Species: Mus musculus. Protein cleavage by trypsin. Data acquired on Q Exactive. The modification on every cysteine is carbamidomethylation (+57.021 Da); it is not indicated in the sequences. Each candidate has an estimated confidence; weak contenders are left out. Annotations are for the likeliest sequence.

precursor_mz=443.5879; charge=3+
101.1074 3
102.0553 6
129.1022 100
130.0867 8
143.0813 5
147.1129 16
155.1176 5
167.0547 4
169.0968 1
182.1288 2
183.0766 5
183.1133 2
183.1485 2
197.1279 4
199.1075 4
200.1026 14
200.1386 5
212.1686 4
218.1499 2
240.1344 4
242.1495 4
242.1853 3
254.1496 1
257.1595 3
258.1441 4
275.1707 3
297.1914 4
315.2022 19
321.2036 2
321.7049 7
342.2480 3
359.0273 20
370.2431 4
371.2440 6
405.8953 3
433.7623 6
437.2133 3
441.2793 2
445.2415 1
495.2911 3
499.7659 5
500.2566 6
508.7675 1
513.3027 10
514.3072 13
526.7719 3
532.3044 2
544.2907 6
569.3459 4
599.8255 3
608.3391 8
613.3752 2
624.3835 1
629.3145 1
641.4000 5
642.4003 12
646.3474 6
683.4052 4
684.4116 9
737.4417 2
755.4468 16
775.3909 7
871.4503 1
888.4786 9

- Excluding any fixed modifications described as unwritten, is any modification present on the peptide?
  No, none.

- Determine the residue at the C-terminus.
  Lysine, i.e. K.

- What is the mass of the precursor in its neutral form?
  1327.742 Da, i.e. (m/z − 1.00728) × 3.

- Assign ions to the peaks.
  y1 +K: 147.11
y2 +Q: 275.17
y4 +EK: 532.30
y5 +N: 646.35
y6 +E: 775.39
y7 +L: 888.48
y8++ +Q: 508.77
y9++ +A: 544.29
y10++ +K: 608.34
y10+++: 405.90
b2 +LK: 242.19
b4 +AQ: 441.28
b6 +LE: 683.41
y1-H2O: 129.10
y1-NH3: 130.09
y2-H2O: 257.16
y2-NH3: 258.14
y4-H2O: 514.31
y5-NH3: 629.31
y7-NH3: 871.45
y8-H2O++: 499.77
y8-NH3++: 500.26
y10-NH3++: 599.83
immonium K: 101.11
immonium E: 102.06

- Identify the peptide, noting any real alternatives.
  LKAQLENEKQK, 99%